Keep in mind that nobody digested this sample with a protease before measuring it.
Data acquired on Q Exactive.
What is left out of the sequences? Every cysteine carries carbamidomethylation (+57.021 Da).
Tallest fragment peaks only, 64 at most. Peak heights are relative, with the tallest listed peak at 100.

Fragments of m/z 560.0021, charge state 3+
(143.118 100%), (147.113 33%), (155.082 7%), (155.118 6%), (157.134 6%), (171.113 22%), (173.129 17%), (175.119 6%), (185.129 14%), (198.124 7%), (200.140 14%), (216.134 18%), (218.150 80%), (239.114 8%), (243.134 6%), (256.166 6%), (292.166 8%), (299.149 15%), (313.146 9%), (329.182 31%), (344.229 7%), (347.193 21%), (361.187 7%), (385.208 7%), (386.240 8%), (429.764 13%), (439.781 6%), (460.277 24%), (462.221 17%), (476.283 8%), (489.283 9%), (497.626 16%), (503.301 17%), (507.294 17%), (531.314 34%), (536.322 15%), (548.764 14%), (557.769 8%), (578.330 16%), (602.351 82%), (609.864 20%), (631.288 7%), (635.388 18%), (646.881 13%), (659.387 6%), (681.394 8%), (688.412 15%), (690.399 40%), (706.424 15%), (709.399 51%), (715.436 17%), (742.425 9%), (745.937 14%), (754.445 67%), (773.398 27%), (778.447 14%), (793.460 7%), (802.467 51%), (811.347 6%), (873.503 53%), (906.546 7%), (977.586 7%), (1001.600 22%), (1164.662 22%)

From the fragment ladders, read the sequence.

The precursor is at m/z 560.0021, its charge is 3+, and its neutral mass is 1676.984 Da.

Starting from water plus a proton (19.018), the y series reads from the C-terminus:
y1 147.113: +128.095 = K
y2 218.150: +71.037 = A
y3 347.193: +129.043 = E
y4 460.277: +113.084 = L/I
y5 531.314: +71.037 = A
y6 602.351: +71.037 = A
y7 715.436: +113.085 = L/I
y8 802.467: +87.031 = S
y9 873.503: +71.036 = A
y10 1001.600: +128.097 = K
y11 1164.662: +163.062 = Y
From the end of the y ladder to the whole peptide (MH+): 513.33 = a stretch that the mass alone does not identify

Starting from a proton (1.007), the b series reads from the N-terminus:
b2 171.113: +170.106 = a gap (could be A + V, or G + L/I, in either order)
b4 386.240: +215.127 = a gap (could be K + S, in either order)

b 386.240 plus y 1164.662 differs from the neutral mass plus two protons by 128.10 = K

Result: (170.106 Da)(215.127 Da)KYKASLAALEAK, incomplete where a mass is shown. L = Leu or Ile.

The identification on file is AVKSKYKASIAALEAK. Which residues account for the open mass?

- AV: calculated 170.106, observed 170.106
- KS: calculated 215.127, observed 215.127
Calculated mass 1676.983 Da; observed 1676.984 Da.

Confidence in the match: very high
Fragment matches:
a2+	143.118
y6+	602.351
y2+	218.150
y14++	754.445
y9+	873.503
y8+	802.467
y13++	690.399
y5+	531.314
y1+	147.113
y3-H2O+	329.182
y4+	460.277
y10+	1001.600
y11+	1164.662
b2+	171.113
y3+	347.193
b12++	609.864
int(KS)	216.134
y7+	715.436
y14+++	503.301
int(KSKY)	507.294
y15+++	536.322
y14-NH3++	745.937
y2-H2O+	200.140
int(IA)	185.129
b8-H2O++	429.764
y12++	646.881
int(KY)	292.166
y13-H2O++	681.394
b4+	386.240
int(AALE)	385.208
int(KSK)	344.229
int(KS-H2O)	198.124
int(IAA)	256.166
int(LE)	243.134
int(IA-CO)	157.134
b6-H2O+	659.387